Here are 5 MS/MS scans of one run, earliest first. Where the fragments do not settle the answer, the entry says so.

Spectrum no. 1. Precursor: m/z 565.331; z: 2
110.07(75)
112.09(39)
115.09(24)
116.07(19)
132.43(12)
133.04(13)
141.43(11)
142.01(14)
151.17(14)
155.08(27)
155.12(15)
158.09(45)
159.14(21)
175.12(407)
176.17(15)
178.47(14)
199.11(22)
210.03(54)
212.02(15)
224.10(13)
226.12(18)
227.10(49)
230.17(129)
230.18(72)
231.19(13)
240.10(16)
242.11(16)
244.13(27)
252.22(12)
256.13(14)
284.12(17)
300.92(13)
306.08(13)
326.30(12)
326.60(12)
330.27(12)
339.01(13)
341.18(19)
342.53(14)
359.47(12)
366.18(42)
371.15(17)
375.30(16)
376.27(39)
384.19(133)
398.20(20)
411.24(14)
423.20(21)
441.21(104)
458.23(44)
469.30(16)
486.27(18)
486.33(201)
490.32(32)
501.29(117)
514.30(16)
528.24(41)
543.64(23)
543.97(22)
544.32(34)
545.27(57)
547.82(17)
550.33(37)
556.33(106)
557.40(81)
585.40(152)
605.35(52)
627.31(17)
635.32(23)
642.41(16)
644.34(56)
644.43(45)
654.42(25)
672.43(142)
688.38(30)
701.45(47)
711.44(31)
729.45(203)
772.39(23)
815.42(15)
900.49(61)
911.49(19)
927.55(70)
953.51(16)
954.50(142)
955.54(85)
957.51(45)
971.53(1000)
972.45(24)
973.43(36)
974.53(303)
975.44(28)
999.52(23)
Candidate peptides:
1. K[TMT6plex]QVSGPER, probability 50%
2. [TMT6plex]-KQVSGPER, probability 35%
3. something unlisted, probability 15%
Interpreted peaks under the best match: [(175.12, "y_1"), (729.45, "b_5"), (486.33, "b_2"), (585.40, "b_3"), (672.43, "b_4"), (384.19, "y_3-17"), (230.17, "intact tag"), (556.33, "prec-18(2+)"), (441.21, "y_4-17"), (955.54, "b_7"), (557.40, "a_3"), (927.55, "a_7"), (545.27, "y_5"), (644.34, "y_6"), (701.45, "a_5"), (158.09, "y_1-17"), (644.43, "a_4"), (458.23, "y_4"), (528.24, "y_5-17"), (112.09, "immonium R-17"), (711.44, "b_5-18"), (244.13, "int. VSG"), (654.42, "b_4-18"), (772.39, "y_7"), (341.18, "int. VSGP"), (226.12, "int. VSG-18"), (284.12, "int. GPE"), (627.31, "y_6-17"), (371.15, "int. SGPE"), (242.11, "int. SGP"), (469.30, "b_2-17"), (224.10, "int. SGP-18"), (330.27, "a_1")]

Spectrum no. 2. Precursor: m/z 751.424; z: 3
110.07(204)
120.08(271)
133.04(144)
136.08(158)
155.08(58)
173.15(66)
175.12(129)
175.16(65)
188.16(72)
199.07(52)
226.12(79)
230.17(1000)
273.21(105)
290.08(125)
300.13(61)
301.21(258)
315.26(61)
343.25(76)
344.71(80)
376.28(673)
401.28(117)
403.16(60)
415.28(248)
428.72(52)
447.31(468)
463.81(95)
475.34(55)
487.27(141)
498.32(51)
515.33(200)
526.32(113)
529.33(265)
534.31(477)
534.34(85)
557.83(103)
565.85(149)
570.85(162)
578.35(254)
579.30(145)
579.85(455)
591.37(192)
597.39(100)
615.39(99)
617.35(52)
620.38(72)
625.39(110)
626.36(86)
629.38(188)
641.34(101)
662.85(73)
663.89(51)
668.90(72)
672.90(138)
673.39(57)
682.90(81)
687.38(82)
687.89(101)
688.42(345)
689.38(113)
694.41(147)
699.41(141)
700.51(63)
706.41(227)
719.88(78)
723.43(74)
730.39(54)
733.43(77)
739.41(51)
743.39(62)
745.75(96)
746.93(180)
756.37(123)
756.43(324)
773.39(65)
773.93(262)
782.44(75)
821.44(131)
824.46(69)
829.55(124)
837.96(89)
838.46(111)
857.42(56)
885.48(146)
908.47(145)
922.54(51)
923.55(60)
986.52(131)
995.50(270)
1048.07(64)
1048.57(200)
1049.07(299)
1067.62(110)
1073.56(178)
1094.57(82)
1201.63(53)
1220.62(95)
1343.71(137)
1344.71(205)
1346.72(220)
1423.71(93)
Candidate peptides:
1. [TMT6plex]-LK[TMT6plex]EPMTVSSDQMAK[TMT6plex], probability 99%
Interpreted peaks: [(230.17, "intact tag"), (376.28, "y_1"), (447.31, "y_2"), (579.85, "b_6(2+)"), (995.50, "y_7"), (529.33, "b_5(2+)"), (773.93, "b_10(2+)"), (578.35, "y_3"), (415.28, "b_3(2+)"), (706.41, "y_4"), (629.38, "b_7(2+)"), (570.85, "b_6-18(2+)"), (908.47, "y_6"), (672.90, "b_8(2+)"), (821.44, "y_5"), (829.55, "b_3"), (838.46, "b_11(2+) isotope"), (745.75, "prec-17(3+)"), (463.81, "b_4(2+)"), (1423.71, "y_11"), (837.96, "b_11(2+)"), (1094.57, "y_8"), (343.25, "b_1"), (620.38, "b_7-18(2+)"), (700.51, "b_2"), (315.26, "a_1"), (663.89, "b_8-18(2+)")]

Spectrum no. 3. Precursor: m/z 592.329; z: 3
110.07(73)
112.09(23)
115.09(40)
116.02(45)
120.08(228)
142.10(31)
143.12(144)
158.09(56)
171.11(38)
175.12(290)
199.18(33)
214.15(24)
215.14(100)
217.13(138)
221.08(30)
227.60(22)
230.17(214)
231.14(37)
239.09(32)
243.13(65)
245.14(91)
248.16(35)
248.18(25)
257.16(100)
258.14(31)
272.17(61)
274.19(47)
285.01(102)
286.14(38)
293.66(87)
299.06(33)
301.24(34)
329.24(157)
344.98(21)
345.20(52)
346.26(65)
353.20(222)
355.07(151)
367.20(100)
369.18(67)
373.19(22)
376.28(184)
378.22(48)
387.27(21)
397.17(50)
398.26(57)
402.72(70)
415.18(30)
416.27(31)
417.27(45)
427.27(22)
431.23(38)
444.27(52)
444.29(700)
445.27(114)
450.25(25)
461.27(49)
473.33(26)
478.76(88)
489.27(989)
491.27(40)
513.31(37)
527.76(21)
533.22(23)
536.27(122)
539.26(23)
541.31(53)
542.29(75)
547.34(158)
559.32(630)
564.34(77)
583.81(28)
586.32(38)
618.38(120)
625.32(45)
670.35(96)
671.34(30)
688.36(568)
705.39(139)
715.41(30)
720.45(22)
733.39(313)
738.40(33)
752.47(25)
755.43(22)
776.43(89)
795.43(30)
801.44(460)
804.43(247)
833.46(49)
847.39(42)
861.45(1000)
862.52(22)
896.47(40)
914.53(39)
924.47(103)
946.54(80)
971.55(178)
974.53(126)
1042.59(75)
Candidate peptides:
1. [TMT6plex]-VC[Carbamidomethyl]PFAGILEN[Deamidated]GIVR, probability 99%
Interpreted peaks: [(861.45, "b_6"), (489.27, "b_2"), (444.29, "y_4"), (559.32, "y_5"), (688.36, "y_6"), (801.44, "y_7"), (733.39, "b_4"), (175.12, "y_1"), (804.43, "b_5"), (120.08, "immonium F"), (230.17, "intact tag"), (971.55, "y_9"), (329.24, "b_1"), (143.12, "int. GI-28"), (705.39, "a_4"), (974.53, "b_7"), (257.16, "y_2-17"), (215.14, "int. LE-28"), (670.35, "y_6-18"), (776.43, "a_5"), (946.54, "a_7"), (542.29, "y_5-17"), (1042.59, "y_10"), (243.13, "int. LE"), (158.09, "y_1-17"), (461.27, "a_2"), (833.46, "a_6"), (274.19, "y_2"), (914.53, "y_8"), (171.11, "int. GI"), (286.14, "int. N[Deamidated]GI"), (586.32, "b_3"), (301.24, "a_1"), (671.34, "y_6-17"), (415.18, "int. LEN[Deamidated]G"), (112.09, "immonium R-17"), (373.19, "int. PFAG"), (427.27, "y_4-17"), (387.27, "y_3")]

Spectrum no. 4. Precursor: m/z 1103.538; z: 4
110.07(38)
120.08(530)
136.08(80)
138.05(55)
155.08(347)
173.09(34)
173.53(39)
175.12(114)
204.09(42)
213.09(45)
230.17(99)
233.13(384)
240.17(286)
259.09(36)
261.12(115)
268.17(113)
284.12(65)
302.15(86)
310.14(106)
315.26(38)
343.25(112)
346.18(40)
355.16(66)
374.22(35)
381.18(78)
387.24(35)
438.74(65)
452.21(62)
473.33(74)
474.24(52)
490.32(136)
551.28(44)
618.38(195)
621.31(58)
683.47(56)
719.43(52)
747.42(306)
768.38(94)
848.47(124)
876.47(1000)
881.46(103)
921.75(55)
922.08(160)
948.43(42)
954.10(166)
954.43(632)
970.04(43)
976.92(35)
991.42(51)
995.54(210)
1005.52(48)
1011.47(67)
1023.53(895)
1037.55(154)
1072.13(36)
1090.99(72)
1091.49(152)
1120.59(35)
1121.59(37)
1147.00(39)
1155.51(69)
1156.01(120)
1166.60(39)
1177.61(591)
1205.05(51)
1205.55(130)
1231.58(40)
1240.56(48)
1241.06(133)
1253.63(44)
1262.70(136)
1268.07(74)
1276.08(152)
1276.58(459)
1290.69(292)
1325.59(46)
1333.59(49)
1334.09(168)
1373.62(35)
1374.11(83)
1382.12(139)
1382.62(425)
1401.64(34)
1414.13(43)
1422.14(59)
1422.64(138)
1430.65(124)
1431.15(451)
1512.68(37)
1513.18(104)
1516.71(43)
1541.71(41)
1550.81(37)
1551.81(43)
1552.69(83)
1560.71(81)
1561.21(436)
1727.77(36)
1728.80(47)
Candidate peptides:
1. [TMT6plex]-LFQEEFPGIPYPPDAAVEC[Carbamidomethyl]HRGEC[Carbamidomethyl]QSEGVLFFQGNR isolated at M+1, probability 90%
Interpreted peaks: [(876.47, "b_5"), (1023.53, "b_6"), (954.43, "y_25(3+) isotope"), (1177.61, "b_8"), (120.08, "immonium F"), (1276.58, "y_22(2+) isotope"), (1431.15, "y_25(2+) isotope"), (1561.21, "y_27(2+) isotope"), (1382.62, "y_24(2+) isotope"), (233.13, "int. PY-28"), (155.08, "int. PG"), (747.42, "b_4"), (1290.69, "b_9"), (995.54, "a_6"), (618.38, "b_3"), (1334.09, "y_23(2+) isotope"), (954.10, "y_25(3+)"), (922.08, "y_24(3+) isotope"), (1037.55, "y_9"), (1276.08, "y_22(2+)"), (1091.49, "y_18(2+) isotope"), (1382.12, "y_24(2+)"), (1422.64, "y_25-17(2+) isotope"), (490.32, "b_2"), (1262.70, "a_9"), (1241.06, "y_21(2+) isotope"), (1205.55, "y_20(2+) isotope"), (1430.65, "y_25(2+)"), (848.47, "a_5"), (1156.01, "y_19(2+) isotope"), (261.12, "int. PY"), (175.12, "y_1"), (268.17, "int. PGI"), (343.25, "b_1"), (310.14, "int. PPD"), (881.46, "y_7"), (230.17, "intact tag"), (768.38, "y_6"), (302.15, "int. FPG"), (1374.11, "y_24-17(2+) isotope"), (1560.71, "y_27(2+)"), (136.08, "immonium Y"), (381.18, "int. PPDA"), (1090.99, "y_18(2+)"), (1155.51, "y_19(2+)"), (355.16, "int. PDAA"), (284.12, "int. PDA"), (452.21, "int. PPDAA"), (1422.14, "y_25-17(2+)"), (621.31, "y_5"), (921.75, "y_24(3+)"), (719.43, "a_4"), (474.24, "y_4"), (1205.05, "y_20(2+)"), (1333.59, "y_23(2+)"), (1240.56, "y_21(2+)"), (1005.52, "b_6-18"), (213.09, "int. PD"), (551.28, "int. PPDAAV"), (1253.63, "y_11"), (1551.81, "b_11 isotope"), (1541.71, "y_13"), (346.18, "y_3"), (1166.60, "y_10"), (1147.00, "y_19-17(2+)"), (315.26, "a_1"), (110.07, "immonium H"), (1550.81, "b_11"), (1121.59, "b_7 isotope"), (259.09, "int. EE"), (1727.77, "y_15"), (1120.59, "b_7"), (1373.62, "y_24-17(2+)")]

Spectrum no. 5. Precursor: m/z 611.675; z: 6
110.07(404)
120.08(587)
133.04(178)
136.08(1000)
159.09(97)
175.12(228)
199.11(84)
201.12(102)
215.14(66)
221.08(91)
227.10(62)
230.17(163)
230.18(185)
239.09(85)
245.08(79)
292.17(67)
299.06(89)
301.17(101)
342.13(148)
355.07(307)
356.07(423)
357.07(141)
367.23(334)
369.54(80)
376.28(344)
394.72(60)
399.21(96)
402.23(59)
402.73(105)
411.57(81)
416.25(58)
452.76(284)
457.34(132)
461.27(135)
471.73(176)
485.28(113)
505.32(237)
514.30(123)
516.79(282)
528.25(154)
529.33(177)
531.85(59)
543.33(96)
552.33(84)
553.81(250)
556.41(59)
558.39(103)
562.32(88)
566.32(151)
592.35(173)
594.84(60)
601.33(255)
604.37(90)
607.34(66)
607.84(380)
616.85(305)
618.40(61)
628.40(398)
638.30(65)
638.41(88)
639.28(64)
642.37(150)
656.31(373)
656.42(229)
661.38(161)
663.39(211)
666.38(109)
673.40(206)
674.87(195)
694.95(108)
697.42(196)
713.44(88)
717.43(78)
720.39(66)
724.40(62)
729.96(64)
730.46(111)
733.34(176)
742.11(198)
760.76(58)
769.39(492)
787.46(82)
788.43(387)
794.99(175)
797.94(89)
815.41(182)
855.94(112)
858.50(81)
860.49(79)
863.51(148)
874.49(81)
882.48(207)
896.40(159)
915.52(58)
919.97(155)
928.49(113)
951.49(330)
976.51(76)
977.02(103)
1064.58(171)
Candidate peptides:
1. [TMT6plex]-HFSPEDLTVK[TMT6plex]VLEDFVEIHGK[TMT6plex]HNER isolated at M+2, probability 90%
Interpreted peaks: [(120.08, "immonium F"), (110.07, "immonium H"), (367.23, "b_1"), (601.33, "b_3"), (553.81, "y_7(2+)"), (175.12, "y_1"), (674.87, "y_9(2+)"), (471.73, "b_6(2+)"), (230.17, "intact tag"), (919.97, "y_13(2+)"), (514.30, "b_2"), (485.28, "y_6(2+)"), (977.02, "y_14(2+) isotope"), (301.17, "b_3(2+)"), (797.94, "y_11(2+)"), (369.54, "y_7(3+)"), (976.51, "y_14(2+)"), (292.17, "b_3-18(2+)"), (724.40, "y_10(2+)")]

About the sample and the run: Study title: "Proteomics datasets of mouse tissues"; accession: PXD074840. The sample was prepared from Mus musculus. The sample: strain: C57BL/6N; sex: male and female mixed in TMT set. Proteolysis was carried out with trypsin. Setup: Orbitrap Exploris 240, HCD.